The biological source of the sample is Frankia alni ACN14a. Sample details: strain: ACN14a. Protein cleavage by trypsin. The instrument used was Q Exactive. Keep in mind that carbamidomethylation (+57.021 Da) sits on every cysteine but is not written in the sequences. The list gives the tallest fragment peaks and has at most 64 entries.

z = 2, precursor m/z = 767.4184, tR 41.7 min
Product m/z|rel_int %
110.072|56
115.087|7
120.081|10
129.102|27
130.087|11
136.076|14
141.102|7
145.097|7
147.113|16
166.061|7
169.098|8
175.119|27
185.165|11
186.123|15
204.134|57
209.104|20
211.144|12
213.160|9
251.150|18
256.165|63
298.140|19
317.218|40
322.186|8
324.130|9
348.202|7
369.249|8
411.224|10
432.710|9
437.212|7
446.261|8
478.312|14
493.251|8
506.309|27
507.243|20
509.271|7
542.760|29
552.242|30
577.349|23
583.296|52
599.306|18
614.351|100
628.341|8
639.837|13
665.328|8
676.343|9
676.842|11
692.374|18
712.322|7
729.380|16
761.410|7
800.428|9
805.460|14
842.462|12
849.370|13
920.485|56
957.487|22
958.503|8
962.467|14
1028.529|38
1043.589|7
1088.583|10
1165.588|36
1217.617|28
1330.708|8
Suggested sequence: AAIIHADIDPAEIGK
Estimated confidence: 99%
PTMs: none | Theoretical neutral mass: 1532.8199 Da | Precursor mass error: +1.6 ppm | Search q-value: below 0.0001 | Residues whose order the peaks leave open: A1-I3
Peak assignments: 110.072 (immonium H) | 115.087 (a2) | 129.102 (y1-H2O) | 130.087 (y1-NH3) | 141.102 (PA-CO internal) | 147.113 (y1) | 169.098 (PA internal) | 186.123 (y2-H2O) | 204.134 (y2) | 209.104 (HA internal) | 251.150 (IH internal) | 256.165 (b3) | 298.140 (PAE internal) | 317.218 (y3) | 322.186 (IHA internal) | 324.130 (HAD internal) | 369.249 (b4) | 411.224 (PAEI internal) | 437.212 (IHAD internal) | 446.261 (y4) | 478.312 (a5) | 506.309 (b5) | 509.271 (b10 2+) | 577.349 (b6) | 583.296 (y11 2+) | 614.351 (y6) | 639.837 (y12 2+) | 692.374 (b7) | 729.380 (y7) | 805.460 (b8) | 842.462 (y8) | 920.485 (b9) | 957.487 (y9) | 1028.529 (y10) | 1088.583 (b11) | 1165.588 (y11) | 1217.617 (b12) | 1330.708 (b13)